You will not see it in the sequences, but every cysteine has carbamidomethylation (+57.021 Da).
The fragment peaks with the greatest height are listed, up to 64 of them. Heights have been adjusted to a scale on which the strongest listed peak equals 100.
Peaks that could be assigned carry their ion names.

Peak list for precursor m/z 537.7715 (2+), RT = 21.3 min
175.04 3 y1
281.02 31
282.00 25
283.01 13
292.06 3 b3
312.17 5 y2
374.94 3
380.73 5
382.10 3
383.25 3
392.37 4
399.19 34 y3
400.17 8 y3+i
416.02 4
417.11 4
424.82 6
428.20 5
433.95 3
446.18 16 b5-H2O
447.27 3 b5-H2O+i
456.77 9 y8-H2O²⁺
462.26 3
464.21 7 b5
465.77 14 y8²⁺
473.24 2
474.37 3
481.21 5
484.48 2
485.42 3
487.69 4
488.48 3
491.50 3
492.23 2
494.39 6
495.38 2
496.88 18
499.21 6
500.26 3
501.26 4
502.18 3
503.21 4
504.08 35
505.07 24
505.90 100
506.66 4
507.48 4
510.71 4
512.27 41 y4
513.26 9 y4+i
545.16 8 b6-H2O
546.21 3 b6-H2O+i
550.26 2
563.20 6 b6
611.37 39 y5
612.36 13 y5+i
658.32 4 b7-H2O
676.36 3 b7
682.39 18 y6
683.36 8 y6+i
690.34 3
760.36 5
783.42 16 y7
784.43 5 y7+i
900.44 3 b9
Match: SGM(ox)TAVISHR (99%)
Elemental formula: C43H75N15O15S | Theoretical neutral mass: 1073.5288 Da | Matched intensity: 43% | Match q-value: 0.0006 | Protein's organism: Mesomycoplasma hyopneumoniae | Residues the ladder does not order: S1-G2

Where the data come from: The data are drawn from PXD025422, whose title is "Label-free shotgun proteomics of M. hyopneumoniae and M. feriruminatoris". Species in the dataset: Mesomycoplasma hyopneumoniae 232 and Mycoplasma feriruminatoris. Conditions of this sample: strain: 232; material: cells; medium: Hayflick medium without glucose with 0.5% sodium pyruvate; time: 48 h growth. The peptides result from digestion with trypsin. The spectra come from LTQ Orbitrap Velos, and fragmentation was by CID. Low-resolution MS/MS; allow 0.5 m/z on fragment masses.